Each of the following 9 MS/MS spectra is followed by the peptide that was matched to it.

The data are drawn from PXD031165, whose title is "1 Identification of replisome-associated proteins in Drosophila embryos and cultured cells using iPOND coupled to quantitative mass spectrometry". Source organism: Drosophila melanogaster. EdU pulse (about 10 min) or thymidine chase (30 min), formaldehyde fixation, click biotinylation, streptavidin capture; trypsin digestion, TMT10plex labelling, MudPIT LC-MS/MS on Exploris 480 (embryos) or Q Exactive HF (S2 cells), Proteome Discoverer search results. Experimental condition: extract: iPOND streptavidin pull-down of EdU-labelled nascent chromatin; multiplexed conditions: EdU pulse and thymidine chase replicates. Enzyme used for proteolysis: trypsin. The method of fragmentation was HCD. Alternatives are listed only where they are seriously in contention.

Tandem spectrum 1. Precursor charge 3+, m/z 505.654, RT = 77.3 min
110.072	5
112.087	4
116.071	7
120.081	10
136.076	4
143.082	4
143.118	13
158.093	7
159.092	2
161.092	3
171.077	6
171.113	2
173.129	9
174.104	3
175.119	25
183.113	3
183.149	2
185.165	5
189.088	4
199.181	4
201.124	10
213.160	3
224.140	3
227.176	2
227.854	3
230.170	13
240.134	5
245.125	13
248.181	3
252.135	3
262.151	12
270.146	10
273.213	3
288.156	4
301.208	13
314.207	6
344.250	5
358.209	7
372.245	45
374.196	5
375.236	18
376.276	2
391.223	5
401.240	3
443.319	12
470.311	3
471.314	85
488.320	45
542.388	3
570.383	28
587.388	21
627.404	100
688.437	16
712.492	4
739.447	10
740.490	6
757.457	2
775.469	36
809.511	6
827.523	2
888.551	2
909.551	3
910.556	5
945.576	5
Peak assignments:
y1 175.119
y2 262.151
y3 375.236
y4 488.320
y5 587.388
y6 688.437
y7 775.469
y8 888.551
y9 945.576
b1 301.208
b2 372.245
b3 471.314
b4 570.383
b5 627.404
b6 740.490
b7 827.523
y1-17 158.093
y2-17 245.125
y3-17 358.209
y4-18 470.311
y7-18 757.457
b7-18 809.511
b8-18 910.556
a1 273.213
a2 344.250
a3 443.319
a4 542.388
a6 712.492
AV-28 internal 143.118
ST-28 internal 161.092
ST-18 internal 171.077
AV internal 171.113
IS-28 internal 173.129
IS-18 internal 183.113
VI-28 internal 185.165
ST internal 189.088
IL-28 internal 199.181
IS internal 201.124
VI internal 213.160
IL internal 227.176
STV-18 internal 270.146
STV internal 288.156
TVI internal 314.207
ISTV internal 401.240
immonium R-17 112.087
cleaved tag 230.170
Candidate sequences:
- [TMT6plex]-AAVVGISTVILSR [99%]
Calculated monoisotopic mass: 1513.9395 Da
From protein: Sideroflexin-1-3 (Sfxn1-3, Q9VN13)
Protein's organism: Drosophila melanogaster
Observed mass: 1513.940 Da

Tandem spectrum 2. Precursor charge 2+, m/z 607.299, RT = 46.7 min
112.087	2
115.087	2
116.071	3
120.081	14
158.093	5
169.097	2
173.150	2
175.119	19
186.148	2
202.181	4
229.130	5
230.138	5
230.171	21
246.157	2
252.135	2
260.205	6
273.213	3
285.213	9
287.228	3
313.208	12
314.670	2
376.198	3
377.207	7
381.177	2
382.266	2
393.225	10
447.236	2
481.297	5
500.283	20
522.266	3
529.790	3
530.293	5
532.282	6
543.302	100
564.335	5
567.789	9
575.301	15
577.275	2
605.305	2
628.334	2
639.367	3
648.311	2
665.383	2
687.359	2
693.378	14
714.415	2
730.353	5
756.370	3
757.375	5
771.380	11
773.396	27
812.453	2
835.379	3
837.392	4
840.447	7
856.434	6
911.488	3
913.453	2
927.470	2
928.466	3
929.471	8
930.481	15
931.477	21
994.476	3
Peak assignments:
y1 175.119
y2 246.157
y3 393.225
y4 522.266
y7 837.392
b1 377.207
y1-17 158.093
y2-17 229.130
y3-17 376.198
y5-64 605.305
y7-64 773.396
b3-64 481.297
b4-64 628.334
b5-64 757.375
p-64^2 575.301
immonium R-17 112.087
immonium F 120.081
cleaved tag 230.171
Candidate sequences:
- [TMT6plex]-M[Oxidation]PAM[Oxidation]EFAR [90%]
Calculated monoisotopic mass: 1212.5834 Da
From protein: Proliferating cell nuclear antigen (PCNA, P17917)
Protein's organism: Drosophila melanogaster
Observed mass: 1212.583 Da

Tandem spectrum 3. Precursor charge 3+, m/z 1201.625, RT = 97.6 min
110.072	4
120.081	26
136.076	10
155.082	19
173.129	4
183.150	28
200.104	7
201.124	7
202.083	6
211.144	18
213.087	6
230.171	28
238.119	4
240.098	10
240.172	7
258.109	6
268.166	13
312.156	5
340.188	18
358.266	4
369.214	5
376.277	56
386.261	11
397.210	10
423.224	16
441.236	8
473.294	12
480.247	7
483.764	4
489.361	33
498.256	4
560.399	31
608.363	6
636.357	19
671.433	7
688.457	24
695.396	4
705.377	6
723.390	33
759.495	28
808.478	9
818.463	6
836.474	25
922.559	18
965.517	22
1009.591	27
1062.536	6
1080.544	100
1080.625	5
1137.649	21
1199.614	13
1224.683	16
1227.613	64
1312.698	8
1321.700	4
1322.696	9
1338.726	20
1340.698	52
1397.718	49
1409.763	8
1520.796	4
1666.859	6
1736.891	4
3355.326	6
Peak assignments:
y1 376.277
y2 489.361
y3 560.399
y4 688.457
y5 759.495
y6 922.559
y7 1009.591
y8 1080.625
y9 1137.649
y10 1224.683
y11 1338.726
y12 1409.763
y14 1666.859
b2 386.261
b3 473.294
b4 636.357
b5 723.390
b6 836.474
b7 965.517
b8 1080.544
b9 1227.613
b10 1340.698
b11 1397.718
b14 1736.891
y4-17 671.433
y11-17 1321.700
y13-17 1520.796
b6-18 818.463
b8-18 1062.536
b10-18 1322.696
a2 358.266
a4 608.363
a5 695.396
a6 808.478
a9 1199.614
a10 1312.698
GP internal 155.082
SI-28 internal 173.129
PL-28 internal 183.150
QA internal 200.104
SI internal 201.124
NS internal 202.083
PL internal 211.144
EQ-18 internal 240.098
EQ internal 258.109
LGP internal 268.166
PLE internal 340.188
GPLE internal 397.210
PLET internal 441.236
immonium F 120.081
immonium Y 136.076
cleaved tag 230.171
Candidate sequences:
- [TMT6plex]-GVSYSIEDFLGPLETVEQANSGASYAQALK[TMT6plex] [99%]
Calculated monoisotopic mass: 3601.8558 Da
Observed mass: 3601.853 Da

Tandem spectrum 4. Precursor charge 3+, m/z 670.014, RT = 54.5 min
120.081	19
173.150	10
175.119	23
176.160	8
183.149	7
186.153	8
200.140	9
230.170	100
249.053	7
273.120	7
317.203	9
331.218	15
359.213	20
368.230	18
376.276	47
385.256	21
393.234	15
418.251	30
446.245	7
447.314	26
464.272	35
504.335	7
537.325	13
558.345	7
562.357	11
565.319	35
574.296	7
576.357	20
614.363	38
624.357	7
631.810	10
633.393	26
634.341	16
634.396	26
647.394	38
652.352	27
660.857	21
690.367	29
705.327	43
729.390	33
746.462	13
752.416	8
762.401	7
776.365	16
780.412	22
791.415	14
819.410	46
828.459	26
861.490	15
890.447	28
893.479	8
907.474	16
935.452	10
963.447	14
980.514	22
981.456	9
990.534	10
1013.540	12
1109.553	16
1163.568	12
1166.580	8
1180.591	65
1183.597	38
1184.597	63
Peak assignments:
y1 175.119
y3 385.256
y5 614.363
y6 729.390
y7 828.459
y9 1013.540
b1 317.203
b2 418.251
b3 565.319
b4 652.352
b5 780.412
b9 1180.591
y3-17 368.230
b4-18 634.341
b5-18 762.401
a3 537.325
a4 624.357
a5 752.416
TNG internal 273.120
immonium F 120.081
cleaved tag 230.170
Candidate sequences:
- [TMT6plex]-STFSQTNGQVDTQPIR [99%]
Calculated monoisotopic mass: 2007.0224 Da
From protein: Condensin complex subunit 2 (barr, P91663)
Protein's organism: Drosophila melanogaster
Observed mass: 2007.020 Da

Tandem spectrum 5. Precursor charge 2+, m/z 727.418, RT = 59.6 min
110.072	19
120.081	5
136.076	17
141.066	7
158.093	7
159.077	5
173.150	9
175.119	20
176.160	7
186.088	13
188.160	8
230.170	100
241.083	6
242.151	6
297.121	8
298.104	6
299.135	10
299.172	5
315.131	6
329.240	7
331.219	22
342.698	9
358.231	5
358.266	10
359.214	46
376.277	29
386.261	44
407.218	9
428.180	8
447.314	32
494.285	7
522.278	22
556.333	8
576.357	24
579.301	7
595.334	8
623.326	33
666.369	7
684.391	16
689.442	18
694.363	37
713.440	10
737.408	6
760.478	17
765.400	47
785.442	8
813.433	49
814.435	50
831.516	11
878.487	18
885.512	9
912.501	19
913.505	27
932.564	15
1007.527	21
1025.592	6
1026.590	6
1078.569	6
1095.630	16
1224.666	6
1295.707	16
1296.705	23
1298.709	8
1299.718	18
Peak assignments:
y1 376.277
y2 447.314
y3 576.357
y4 689.442
y5 760.478
y6 831.516
y7 932.564
y8 1095.630
b1 359.214
b2 522.278
b3 623.326
b4 694.363
b5 765.400
b6 878.487
b7 1007.527
b8 1078.569
y1-18 358.266
a1 331.219
a2 494.285
a3 595.334
a4 666.369
a5 737.408
immonium Y 136.076
cleaved tag 230.170
Candidate sequences:
- [TMT6plex]-EYTAAIEAK[TMT6plex] [99%]
Calculated monoisotopic mass: 1452.8230 Da
From protein: Prohibitin (Phb2, A8DYI6)
Protein's organism: Drosophila melanogaster
Observed mass: 1452.821 Da

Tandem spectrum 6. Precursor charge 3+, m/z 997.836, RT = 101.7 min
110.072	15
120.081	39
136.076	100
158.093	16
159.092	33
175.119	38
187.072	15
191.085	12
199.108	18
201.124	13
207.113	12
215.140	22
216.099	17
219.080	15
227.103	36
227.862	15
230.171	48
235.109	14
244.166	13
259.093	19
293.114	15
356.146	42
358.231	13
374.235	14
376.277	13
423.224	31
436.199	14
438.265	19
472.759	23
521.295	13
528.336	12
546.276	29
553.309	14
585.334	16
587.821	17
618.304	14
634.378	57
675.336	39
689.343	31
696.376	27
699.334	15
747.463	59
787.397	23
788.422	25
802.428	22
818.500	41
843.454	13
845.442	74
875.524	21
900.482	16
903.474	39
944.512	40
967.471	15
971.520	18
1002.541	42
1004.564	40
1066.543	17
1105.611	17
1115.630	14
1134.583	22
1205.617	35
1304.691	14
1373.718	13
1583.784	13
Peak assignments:
y1 175.119
y3 436.199
y8 967.471
y9 1066.543
b3 521.295
b4 634.378
b5 747.463
b6 818.500
b7 875.524
b8 1004.564
b9 1105.611
y1-17 158.093
y5-64 618.304
y6-64 689.343
y7-64 802.428
y8-64 903.474
y9-64 1002.541
y10-64 1115.630
y12-64 1373.718
immonium Y 136.076
cleaved tag 230.171
Candidate sequences:
- [TMT6plex]-YAGLIAGETSQAYEEIVTIAM[Oxidation]VTC[Carbamidomethyl]R [90%]
Calculated monoisotopic mass: 2990.4932 Da
From protein: Acetyl-CoA carboxylase, isoform A (Acc, A1Z784)
Protein's organism: Drosophila melanogaster
Observed mass: 2990.486 Da

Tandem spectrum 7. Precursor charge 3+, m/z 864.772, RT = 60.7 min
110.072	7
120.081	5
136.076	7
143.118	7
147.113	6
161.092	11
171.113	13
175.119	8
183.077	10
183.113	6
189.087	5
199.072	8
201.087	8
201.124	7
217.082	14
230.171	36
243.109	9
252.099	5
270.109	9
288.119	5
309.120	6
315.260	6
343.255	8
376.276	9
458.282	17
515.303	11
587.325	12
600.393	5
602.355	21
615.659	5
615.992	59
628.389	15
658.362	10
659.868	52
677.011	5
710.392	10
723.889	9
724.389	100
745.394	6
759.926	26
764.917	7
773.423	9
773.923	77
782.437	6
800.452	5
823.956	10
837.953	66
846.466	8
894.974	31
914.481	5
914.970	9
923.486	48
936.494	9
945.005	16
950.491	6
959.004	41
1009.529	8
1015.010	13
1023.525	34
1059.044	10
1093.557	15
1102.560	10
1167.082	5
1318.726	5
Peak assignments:
y2 161.092
b1 343.255
b2 458.282
b3 587.325
b4 658.362
b5 745.394
b7^2 602.355
b8 1318.726
b8^2 659.868
b9^2 724.389
b10^2 773.923
b11^2 837.953
b12^2 894.974
b13^2 923.486
b14^2 959.004
b15^2 1023.525
b16^2 1059.044
b17^2 1102.560
b18^2 1167.082
b10-18^2 764.917
b13-18^2 914.481
b13-17^2 914.970
b14-17^2 950.491
b15-17^2 1015.010
b17-18^2 1093.557
a1 315.260
VA-28 internal 143.118
VA internal 171.113
EA-18 internal 183.077
ST internal 189.087
SE-18 internal 199.072
EA internal 201.087
SE internal 217.082
QN internal 243.109
EAS-18 internal 270.109
EAS internal 288.119
cleaved tag 230.171
Candidate sequences:
- [TMT6plex]-LDEASTK[TMT6plex]DEVQNGAEASEVAA [99%]
Calculated monoisotopic mass: 2591.2968 Da
From protein: Anon1A4 (Df31, O16043)
Protein's organism: Drosophila melanogaster
Observed mass: 2591.294 Da

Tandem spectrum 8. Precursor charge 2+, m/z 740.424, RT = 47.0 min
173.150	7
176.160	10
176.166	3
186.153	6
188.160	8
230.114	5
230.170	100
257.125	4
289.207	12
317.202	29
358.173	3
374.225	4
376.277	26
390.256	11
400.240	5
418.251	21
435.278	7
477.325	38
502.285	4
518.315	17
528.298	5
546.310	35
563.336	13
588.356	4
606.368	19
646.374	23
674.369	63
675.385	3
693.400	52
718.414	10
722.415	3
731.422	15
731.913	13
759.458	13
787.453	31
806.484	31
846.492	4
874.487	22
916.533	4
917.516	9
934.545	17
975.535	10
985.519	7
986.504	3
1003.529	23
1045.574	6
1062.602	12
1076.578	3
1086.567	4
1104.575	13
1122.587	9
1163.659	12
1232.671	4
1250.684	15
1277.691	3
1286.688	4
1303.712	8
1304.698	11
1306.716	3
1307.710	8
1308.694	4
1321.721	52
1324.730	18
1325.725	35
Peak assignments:
y1 376.277
y2 477.325
y3 606.368
y4 693.400
y5 806.484
y6 934.545
y7 1062.602
y8 1163.659
b1 317.202
b2 418.251
b3 546.310
b4 674.369
b5 787.453
b6 874.487
b7 1003.529
b8 1104.575
y3-18 588.356
y4-18 675.385
y6-18 916.533
y6-17 917.516
y7-17 1045.574
b2-18 400.240
b3-18 528.298
b7-18 985.519
b7-17 986.504
b8-18 1086.567
a1 289.207
a2 390.256
a3 518.315
a4 646.374
a5 759.458
a6 846.492
a7 975.535
a8 1076.578
p-18^2 731.422
p-17^2 731.913
TQ internal 230.114
QQ internal 257.125
TQQ internal 358.173
cleaved tag 230.170
Candidate sequences:
- [TMT6plex]-STQQLSETK[TMT6plex] [99%]
Calculated monoisotopic mass: 1478.8346 Da
From protein: Large ribosomal subunit protein bL32m (mRpL32, Q9V9Z1)
Protein's organism: Drosophila melanogaster
Observed mass: 1478.833 Da

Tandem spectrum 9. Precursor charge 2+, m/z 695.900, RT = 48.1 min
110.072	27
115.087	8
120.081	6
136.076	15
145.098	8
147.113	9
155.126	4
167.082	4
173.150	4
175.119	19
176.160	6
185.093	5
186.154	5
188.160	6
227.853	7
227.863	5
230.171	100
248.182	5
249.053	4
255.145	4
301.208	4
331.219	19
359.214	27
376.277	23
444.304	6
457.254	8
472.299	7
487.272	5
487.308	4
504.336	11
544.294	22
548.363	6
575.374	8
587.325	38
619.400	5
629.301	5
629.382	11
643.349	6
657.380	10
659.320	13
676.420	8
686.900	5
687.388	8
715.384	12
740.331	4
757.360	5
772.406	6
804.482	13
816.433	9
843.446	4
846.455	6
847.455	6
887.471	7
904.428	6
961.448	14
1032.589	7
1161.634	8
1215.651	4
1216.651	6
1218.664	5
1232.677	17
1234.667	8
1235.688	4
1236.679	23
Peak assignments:
y1 376.277
y2 504.336
y3 575.374
y4 676.420
y5 804.482
y7 1032.589
b1 359.214
b2 472.299
b3 587.325
b4 715.384
b5 816.433
b6 887.471
y2-17 487.308
a1 331.219
a2 444.304
p-18^2 686.900
p-17^2 687.388
cleaved tag 230.171
Candidate sequences:
- [TMT6plex]-ELDQTAQK[TMT6plex] [99%]
Calculated monoisotopic mass: 1389.7869 Da
From protein: RNA cytidine acetyltransferase (l(1)G0020, Q9W3C1)
Protein's organism: Drosophila melanogaster
Observed mass: 1389.785 Da